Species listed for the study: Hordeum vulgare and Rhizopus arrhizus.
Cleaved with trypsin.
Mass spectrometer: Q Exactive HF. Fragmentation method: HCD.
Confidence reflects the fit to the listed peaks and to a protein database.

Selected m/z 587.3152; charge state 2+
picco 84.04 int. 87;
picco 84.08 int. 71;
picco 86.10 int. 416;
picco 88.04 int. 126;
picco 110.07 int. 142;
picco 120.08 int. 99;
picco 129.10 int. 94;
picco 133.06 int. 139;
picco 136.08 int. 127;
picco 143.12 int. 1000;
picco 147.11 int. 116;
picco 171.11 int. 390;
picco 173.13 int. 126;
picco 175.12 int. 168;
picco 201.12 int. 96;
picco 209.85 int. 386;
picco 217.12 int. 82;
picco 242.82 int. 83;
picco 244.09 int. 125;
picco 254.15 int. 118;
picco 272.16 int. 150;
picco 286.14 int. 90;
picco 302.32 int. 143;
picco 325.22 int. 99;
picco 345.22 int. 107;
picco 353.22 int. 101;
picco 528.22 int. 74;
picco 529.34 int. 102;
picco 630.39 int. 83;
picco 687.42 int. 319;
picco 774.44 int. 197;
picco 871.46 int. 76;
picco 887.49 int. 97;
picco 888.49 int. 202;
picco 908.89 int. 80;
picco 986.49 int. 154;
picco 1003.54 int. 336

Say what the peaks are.
175.12: y1, 345.22: y3, 529.34: y5, 630.39: y6, 687.42: y7, 774.44: y8, 888.49: y9, 171.11: b2, 286.14: b3, 871.46: y9-NH3, 986.49: y10-NH3, 143.12: a2, 86.10: Imm-L/I, 88.04: Imm-D

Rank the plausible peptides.
- AVDNSGTAIGLR [99%]

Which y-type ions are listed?
y1, y3, y5, y6, y7, y8 and y9.

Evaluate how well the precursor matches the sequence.
Error +0.8 ppm vs. calculated m/z 587.3148.

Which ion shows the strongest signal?
At m/z 143.12: a2, corresponding to the first 2 residues (AV), charge 1+, minus CO.